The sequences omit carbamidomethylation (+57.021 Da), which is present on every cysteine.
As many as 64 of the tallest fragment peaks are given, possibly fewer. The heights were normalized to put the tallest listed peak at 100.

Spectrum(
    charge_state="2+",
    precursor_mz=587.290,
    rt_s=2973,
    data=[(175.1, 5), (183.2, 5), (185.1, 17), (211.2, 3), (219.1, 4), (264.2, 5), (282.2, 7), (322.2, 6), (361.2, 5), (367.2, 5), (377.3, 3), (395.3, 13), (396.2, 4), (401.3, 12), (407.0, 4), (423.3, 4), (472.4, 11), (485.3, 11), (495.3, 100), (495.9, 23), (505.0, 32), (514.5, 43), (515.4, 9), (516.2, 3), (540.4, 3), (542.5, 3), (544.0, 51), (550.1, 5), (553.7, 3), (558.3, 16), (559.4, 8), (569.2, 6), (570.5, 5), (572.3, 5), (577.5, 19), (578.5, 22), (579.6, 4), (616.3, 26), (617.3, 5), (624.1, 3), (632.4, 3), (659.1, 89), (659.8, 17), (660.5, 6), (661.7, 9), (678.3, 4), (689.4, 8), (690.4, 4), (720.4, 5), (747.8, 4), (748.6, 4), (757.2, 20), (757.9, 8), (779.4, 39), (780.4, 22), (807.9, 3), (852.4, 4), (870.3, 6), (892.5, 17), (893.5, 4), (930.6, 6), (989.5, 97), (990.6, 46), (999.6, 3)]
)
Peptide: SPPLYMYFR
ID confidence: 99%
Modified residues: none | Calculated mass: 1172.5689 Da | Share of listed intensity explained: 58% | Backbone bonds with an ion: 8 of 8 | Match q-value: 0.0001 | From protein: Large ribosomal subunit protein uL3m (Tb03.5L5.850, Q580R4) | Location: 383-391 | Taxon: Trypanosoma brucei | Neutral mass: 1172.565 Da
Assigned peaks:
y1+: 175.1
y2+: 322.2
y3+: 485.3
y4+: 616.3
y5+: 779.4
y6+: 892.5
y7+: 989.5
y7++: 495.3
y8++: 544.0
b2+: 185.1
b3+: 282.2
b4+: 395.3
b5+: 558.3
b6+: 689.4
b7+: 852.4
b8+: 999.6
b3-H2O+: 264.2
b4-H2O+: 377.3
b5-H2O+: 540.4
p-H2O++: 578.5
b4+ 13C: 396.2
b5+ 13C: 559.4
y4+ 13C: 617.3
b6+ 13C: 690.4
y5+ 13C: 780.4
y6+ 13C: 893.5
y7+ 13C: 990.6

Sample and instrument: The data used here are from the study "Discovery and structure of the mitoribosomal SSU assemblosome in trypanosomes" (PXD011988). The biological material was derived from Trypanosoma brucei brucei TREU927. The sample: strain: TREU927; material: affinity-purified mitoribosomal small subunit assembly intermediate. Proteolysis: trypsin. Recorded on LTQ Orbitrap Elite. Fragments were measured at unit resolution, so match them within 0.5 m/z.